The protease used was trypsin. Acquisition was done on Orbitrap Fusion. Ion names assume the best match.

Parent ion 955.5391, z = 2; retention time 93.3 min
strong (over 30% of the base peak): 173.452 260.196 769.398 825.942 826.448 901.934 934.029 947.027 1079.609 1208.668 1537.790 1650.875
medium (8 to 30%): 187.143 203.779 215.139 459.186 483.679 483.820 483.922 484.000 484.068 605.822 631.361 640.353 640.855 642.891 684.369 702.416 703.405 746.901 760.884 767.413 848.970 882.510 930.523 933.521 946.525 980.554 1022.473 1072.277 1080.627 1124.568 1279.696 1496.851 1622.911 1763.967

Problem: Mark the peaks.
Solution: y2+ (260.20) | y7+ (702.42) | y9+ (930.52) | y12++ (642.89) | y14+ (1496.85) | b2+ (215.14) | b10+ (980.55) | b11+ (1079.61) | b12+ (1208.67) | b13+ (1279.70) | b13++ (640.35) | b16+ (1537.79) | b16++ (769.40) | b17+ (1650.88) | b17++ (825.94) | b18+ (1763.97) | b16-NH3++ (760.88) | a2+ (187.14) | parent-H2O++ (946.53) | parent-NH3++ (947.03) | b13++ iso1 (640.86) | b17++ iso1 (826.45)

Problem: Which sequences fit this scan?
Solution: TLGAAPDRVVVEASGNIIK
Probability: 99%

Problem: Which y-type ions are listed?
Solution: y2, y7, y9, y12 and y14.